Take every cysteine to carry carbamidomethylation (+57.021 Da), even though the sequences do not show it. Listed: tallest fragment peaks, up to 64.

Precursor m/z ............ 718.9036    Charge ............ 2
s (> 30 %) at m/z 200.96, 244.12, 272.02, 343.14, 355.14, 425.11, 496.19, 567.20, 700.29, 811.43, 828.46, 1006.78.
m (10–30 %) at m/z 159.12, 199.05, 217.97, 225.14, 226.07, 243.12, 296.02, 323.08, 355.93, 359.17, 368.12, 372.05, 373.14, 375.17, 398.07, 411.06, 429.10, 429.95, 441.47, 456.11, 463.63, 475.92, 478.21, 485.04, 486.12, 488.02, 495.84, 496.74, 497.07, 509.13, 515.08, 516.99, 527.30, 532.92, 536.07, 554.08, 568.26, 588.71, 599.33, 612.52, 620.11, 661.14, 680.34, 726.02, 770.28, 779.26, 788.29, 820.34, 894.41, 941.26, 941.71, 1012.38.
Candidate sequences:
1. [-17.0265]-QIAEAIQTILEPK 99%
Error: +0.3 ppm
Matched intensity: 28%
Bonds covered: 9 of 12
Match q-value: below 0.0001
Source protein: GTP cyclohydrolase 1 (folE, Q117H2)
Residues: 176-188
Organism: Trichodesmium erythraeum
Annotated peaks:
mz,ion
225.14,b2
226.07,y2-H2O
244.12,y2
296.02,b3
373.14,y3
425.11,b4
478.21,b5-H2O
496.19,b5
599.33,y5
700.29,y6
820.34,b8-H2O
828.46,y7
1012.38,y9

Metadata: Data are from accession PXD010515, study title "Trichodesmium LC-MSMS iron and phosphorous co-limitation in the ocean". Organism of origin: Trichodesmium erythraeum IMS101. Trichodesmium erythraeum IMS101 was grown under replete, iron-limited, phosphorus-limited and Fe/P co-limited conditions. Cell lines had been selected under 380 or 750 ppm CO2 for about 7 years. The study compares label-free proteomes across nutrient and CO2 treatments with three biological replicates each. Conditions of this sample: strain: IMS101. The protease used was trypsin. Analysis was carried out on Orbitrap Fusion. Fragment tolerance: 0.5 m/z.